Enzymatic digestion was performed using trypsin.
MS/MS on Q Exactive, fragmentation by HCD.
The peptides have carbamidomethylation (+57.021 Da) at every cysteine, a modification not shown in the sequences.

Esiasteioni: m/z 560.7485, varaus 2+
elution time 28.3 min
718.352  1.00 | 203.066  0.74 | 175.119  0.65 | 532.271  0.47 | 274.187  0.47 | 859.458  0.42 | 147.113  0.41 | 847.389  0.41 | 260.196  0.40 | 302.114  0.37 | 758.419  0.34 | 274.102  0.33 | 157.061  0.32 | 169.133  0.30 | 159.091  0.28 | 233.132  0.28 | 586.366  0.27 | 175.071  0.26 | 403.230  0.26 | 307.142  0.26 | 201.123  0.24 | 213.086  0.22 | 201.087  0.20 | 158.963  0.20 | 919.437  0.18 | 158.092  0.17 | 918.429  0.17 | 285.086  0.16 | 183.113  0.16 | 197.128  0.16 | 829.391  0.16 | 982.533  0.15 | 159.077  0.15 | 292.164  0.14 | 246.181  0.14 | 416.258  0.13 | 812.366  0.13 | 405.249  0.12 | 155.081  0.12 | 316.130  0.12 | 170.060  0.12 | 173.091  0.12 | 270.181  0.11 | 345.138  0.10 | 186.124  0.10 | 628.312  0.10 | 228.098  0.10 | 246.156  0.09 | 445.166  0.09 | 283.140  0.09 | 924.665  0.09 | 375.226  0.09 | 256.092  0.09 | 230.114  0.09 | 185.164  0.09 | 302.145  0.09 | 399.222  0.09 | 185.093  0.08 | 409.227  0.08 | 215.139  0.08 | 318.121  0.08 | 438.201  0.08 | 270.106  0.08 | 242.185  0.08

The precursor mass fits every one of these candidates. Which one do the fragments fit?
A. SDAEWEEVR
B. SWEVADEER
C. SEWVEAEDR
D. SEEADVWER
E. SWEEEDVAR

Answer: A

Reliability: 99%
Matched peaks: y1-17 (158.092), Imm-W (159.091), a2 (175.071), y1 (175.119), b2 (203.066), b3-18 (256.092), b3 (274.102), y2 (274.187), y3 (403.230), y4 (532.271), y5 (718.352), y6 (847.389), y7 (918.429), y7 isotope (919.437)